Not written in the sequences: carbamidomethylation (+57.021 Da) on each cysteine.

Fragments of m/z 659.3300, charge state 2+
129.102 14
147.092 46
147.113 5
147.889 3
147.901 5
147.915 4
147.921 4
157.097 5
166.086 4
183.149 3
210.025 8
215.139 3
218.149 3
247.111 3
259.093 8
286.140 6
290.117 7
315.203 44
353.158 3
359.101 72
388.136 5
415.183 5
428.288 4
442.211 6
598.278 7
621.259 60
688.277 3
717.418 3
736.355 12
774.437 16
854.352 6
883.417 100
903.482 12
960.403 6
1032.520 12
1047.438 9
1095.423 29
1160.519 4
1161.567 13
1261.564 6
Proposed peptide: (+43.01)-IEEEGSTTIPAK (confidence 0.90)
PTMs: carbamylation on the N-terminus | Chemical formula: C55H92N14O23 | Monoisotopic mass: 1316.6460 Da | Backbone bonds with an ion: 10 of 11 | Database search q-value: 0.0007 | Species: Dehalococcoides mccartyi | Neutral mass: 1316.645 Da | Order not shown by the fragments: none
What each peak is:
129.102: a1
147.113: y1
157.097: b1
218.149: y2
286.140: b2
315.203: y3
388.136: EEE internal
415.183: b3
428.288: y4
688.277: b6
717.418: y7
774.437: y8
903.482: y9
1032.520: y10
1161.567: y11

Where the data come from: The sample is from Dehalococcoides mccartyi CBDB1. Sample details: strain: CBDB1; material: cells; medium: carbonate-buffered synthetic medium with acetate, hydrogen and 1,2,3-trichlorobenzene. Digestion enzyme: trypsin.